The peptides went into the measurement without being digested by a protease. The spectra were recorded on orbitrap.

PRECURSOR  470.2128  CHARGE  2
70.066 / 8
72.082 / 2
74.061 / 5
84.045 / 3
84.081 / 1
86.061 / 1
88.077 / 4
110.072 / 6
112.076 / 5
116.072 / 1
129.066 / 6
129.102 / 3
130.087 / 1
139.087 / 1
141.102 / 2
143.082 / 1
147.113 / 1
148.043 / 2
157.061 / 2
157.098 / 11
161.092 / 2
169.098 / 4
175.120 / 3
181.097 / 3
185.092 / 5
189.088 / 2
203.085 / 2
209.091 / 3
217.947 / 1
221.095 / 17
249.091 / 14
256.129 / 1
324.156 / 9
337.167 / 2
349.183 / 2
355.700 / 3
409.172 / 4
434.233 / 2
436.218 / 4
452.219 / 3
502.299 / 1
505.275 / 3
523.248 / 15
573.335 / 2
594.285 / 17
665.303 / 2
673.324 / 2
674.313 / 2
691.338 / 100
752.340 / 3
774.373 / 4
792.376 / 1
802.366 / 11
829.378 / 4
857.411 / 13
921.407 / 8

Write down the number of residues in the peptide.
9 residues in total.

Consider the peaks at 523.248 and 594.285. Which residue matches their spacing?
The distance between the peaks is 71.037, which fits the residue mass of alanine (A), 71.037.

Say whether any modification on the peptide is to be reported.
Yes. On the peptide: oxidation on M1.

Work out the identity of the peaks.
{"175.120": "y1+ +R", "349.183": "y3+ +SS", "436.218": "y4+ +S", "523.248": "y5+ +S", "594.285": "y6+ +A", "691.338": "y7+ +P", "249.091": "b2+ +M(ox)T", "673.324": "y7-H2O+", "674.313": "y7-NH3+", "337.167": "y7-H2O++", "774.373": "y8-H2O+", "185.092": "b2-CH4SO+", "221.095": "a2+", "141.102": "internal PA-CO", "169.098": "internal PA", "256.129": "internal PAS", "70.066": "P immonium", "74.061": "T immonium"}

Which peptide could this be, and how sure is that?
M(ox)TPASSSSR
Match probability: 0.99

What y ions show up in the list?
y1, y3, y4, y5, y6 and y7.

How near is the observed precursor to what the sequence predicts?
That is an error of -1.8 ppm, since the calculated m/z is 470.2136.

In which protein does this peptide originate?
Interferon regulatory factor 2 (IRF2, P14316), residues 317 to 325.

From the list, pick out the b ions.
b2.